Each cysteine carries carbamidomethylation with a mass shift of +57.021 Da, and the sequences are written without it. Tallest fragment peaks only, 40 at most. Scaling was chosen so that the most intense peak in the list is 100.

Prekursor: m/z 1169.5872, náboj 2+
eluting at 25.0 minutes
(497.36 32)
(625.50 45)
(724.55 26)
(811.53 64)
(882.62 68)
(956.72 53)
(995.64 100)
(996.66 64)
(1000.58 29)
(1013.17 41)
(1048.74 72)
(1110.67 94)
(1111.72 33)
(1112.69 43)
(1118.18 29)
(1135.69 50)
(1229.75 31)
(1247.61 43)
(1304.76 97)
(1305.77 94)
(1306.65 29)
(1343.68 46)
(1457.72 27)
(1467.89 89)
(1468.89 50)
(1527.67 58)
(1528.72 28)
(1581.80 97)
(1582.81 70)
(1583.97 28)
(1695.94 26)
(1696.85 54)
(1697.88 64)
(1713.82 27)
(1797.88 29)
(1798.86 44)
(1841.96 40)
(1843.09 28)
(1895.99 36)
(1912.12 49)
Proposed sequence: NQALNTDNYGHDLASVQALQR[Label:13C(6)15N(4)]
Confidence in the match: 0.99
PTMs: a heavy SILAC label on R21 | Chemical formula: C91[13C]6H154N28[15N]4O35 | Share of listed intensity explained: 85% | Bond coverage: 17 of 20 | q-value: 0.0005 | Precursor neutral mass: 2337.160 Da
Fragment ions: y9 at 995.64 | y14 at 1581.80 | y12 at 1304.76 | y10 at 1110.67 | y12 iso1 at 1305.77 | y13 at 1467.89 | y19 2+ at 1048.74 | y14 iso1 at 1582.81 | y8 at 882.62 | y9 iso1 at 996.66 | y15 iso1 at 1697.88 | y7 at 811.53 | b14 at 1527.67 | y15 at 1696.85 | y17 2+ at 956.72 | y13 iso1 at 1468.89 | y17 at 1912.12 | b12 at 1343.68 | y5 at 625.50 | y20 2+ at 1112.69 | y11 at 1247.61 | y18 2+ at 1013.17 | b17 at 1841.96 | y10 iso1 at 1111.72 | y4 at 497.36 | y16 at 1797.88 | b14 iso1 at 1528.72 | b17 iso1 at 1843.09 | b16 at 1713.82 | b16-H2O at 1695.94 | y6 at 724.55

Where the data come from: Sample source (organism): Mus musculus. Sample conditions: material: embryonic stem cells; silac mix: empty vector IP (light) vs Tet1 FLAG IP (heavy). Proteins were proteolysed with trypsin. MS2 spectra: CID, acquired on LTQ Orbitrap Velos. Expect fragment mass errors of up to 0.5 m/z.